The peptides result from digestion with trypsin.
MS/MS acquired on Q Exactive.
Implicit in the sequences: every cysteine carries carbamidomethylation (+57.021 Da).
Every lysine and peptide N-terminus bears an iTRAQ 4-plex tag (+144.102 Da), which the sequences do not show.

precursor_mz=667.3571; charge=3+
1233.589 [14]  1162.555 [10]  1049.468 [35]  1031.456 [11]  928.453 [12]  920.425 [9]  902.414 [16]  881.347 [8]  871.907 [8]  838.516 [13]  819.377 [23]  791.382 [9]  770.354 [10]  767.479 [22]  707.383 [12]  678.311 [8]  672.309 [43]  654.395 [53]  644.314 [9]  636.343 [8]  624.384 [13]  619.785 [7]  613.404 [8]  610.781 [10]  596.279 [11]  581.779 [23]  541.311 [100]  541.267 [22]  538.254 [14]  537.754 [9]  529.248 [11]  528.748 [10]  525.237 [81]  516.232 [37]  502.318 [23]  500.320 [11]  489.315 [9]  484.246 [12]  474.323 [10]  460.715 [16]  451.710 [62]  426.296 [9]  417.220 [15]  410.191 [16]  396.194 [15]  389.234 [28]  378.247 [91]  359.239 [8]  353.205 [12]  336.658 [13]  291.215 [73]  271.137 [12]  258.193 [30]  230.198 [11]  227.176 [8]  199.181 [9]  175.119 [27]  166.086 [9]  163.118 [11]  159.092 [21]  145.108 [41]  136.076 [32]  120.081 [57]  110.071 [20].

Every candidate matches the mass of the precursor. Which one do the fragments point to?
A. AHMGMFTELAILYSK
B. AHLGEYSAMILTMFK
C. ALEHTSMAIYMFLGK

A

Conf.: high, 99%
Interpreted peaks: 110.07 -> imm H; 120.08 -> imm F; 136.08 -> imm Y; 145.11 -> whole tag; 199.18 -> internal-IL-CO; 227.18 -> internal-IL; 271.14 -> b4++; 291.22 -> y1+; 336.66 -> b5++; 353.21 -> b2+; 378.25 -> y2+; 410.19 -> b6++; 451.71 -> b7-H2O++; 460.72 -> b7++; 484.25 -> b3+; 516.23 -> b8-H2O++; 525.24 -> b8++; 541.27 -> b4+; 541.31 -> y3+; 581.78 -> b9++; 644.31 -> a5+; 654.40 -> y4+; 672.31 -> b5+; 767.48 -> y5+; 791.38 -> a6+; 819.38 -> b6+; 838.52 -> y6+; 902.41 -> b7-H2O+; 920.43 -> b7+; 1031.46 -> b8-H2O+; 1049.47 -> b8+; 1162.56 -> b9+; 1233.59 -> b10+